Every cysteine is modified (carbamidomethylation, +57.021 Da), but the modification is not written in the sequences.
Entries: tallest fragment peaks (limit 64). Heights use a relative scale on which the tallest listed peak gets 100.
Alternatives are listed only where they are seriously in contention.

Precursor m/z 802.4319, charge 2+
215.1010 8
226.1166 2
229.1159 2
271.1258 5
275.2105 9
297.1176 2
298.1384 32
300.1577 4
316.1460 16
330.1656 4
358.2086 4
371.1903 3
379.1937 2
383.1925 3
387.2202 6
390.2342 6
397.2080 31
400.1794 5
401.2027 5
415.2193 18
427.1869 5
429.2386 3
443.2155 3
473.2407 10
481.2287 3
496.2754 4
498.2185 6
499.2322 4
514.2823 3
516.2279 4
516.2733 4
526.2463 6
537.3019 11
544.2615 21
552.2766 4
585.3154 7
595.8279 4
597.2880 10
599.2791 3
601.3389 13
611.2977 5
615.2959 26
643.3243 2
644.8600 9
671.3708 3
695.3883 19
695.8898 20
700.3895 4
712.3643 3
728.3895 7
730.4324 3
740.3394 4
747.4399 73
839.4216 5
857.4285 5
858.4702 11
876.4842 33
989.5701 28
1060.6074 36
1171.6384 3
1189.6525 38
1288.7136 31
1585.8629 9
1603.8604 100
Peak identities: 215.1010 (b2) | 275.2105 (y2) | 298.1384 (b3-H2O) | 300.1577 (VEA internal) | 316.1460 (b3) | 330.1656 (TVE internal) | 390.2342 (y3) | 397.2080 (b4-H2O) | 401.2027 (TVEA internal) | 415.2193 (b4) | 443.2155 (EALE internal) | 473.2407 (PLFD internal) | 526.2463 (b5-H2O) | 537.3019 (y4) | 544.2615 (b5) | 597.2880 (b6-H2O) | 601.3389 (PLFDK internal) | 615.2959 (b6) | 644.8600 (y11^2+) | 695.3883 (y12^2+) | 695.8898 (y12^2+ 13C) | 700.3895 (a7) | 728.3895 (b7) | 747.4399 (y6) | 839.4216 (b8-H2O) | 857.4285 (b8) | 858.4702 (y7-H2O) | 876.4842 (y7) | 989.5701 (y8) | 1060.6074 (y9) | 1171.6384 (y10-H2O) | 1189.6525 (y10) | 1288.7136 (y11) | 1603.8604 (precursor)
Call: DVTVEALEPLFDKK, 0.99
Formula: C73H118N16O24; Mass error: -0.8 ppm; Matched intensity: 85%; Bond coverage: 10 of 13; Protein match: Molybdenum cofactor biosynthesis protein B (moaB, A0A0H3C3L0); Residues: 94-107; Precursor neutral mass: 1602.849 Da

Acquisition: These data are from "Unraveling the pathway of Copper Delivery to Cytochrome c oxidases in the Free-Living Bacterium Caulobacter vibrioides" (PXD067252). In terms of species, the sample is from Caulobacter vibrioides NA1000. Sample details: strain: NA1000; material: whole cells. Proteins were subjected to digestion with trypsin. Spectra from timsTOF Pro.